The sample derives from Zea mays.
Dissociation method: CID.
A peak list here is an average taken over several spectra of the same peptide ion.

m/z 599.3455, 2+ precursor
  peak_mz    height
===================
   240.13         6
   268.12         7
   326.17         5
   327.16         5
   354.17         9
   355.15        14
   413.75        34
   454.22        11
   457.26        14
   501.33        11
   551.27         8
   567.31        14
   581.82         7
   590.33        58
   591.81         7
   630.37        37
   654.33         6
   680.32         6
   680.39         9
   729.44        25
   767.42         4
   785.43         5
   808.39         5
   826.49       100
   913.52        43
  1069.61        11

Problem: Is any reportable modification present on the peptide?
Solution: No modification to report.

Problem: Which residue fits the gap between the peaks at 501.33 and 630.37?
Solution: The peaks are 129.04 apart, matching glutamate (E) with residue mass 129.04.

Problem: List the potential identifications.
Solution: QGVSPVEQILK 99%

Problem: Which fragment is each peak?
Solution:
- 826.49: y7
- 590.33: prec-18^2
- 913.52: y8
- 630.37: y5
- 413.75: y7^2
- 729.44: y6
- 355.15: b4-17
- 567.31: int PVEQI
- 457.26: y8^2
- 454.22: int PVEQ
- 1069.61: y10
- 501.33: y4
- 354.17: b4-18
- 680.39: int PVEQIL
- 551.27: b6-17
- 268.12: b3-17
- 680.32: b7-17
- 326.17: int PVE

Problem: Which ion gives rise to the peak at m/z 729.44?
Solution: Peak at m/z 729.44, assigned y6: the last 6 residues (VEQILK), charge 1+.

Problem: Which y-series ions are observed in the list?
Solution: y4, y5, y6, y7, y8 and y10.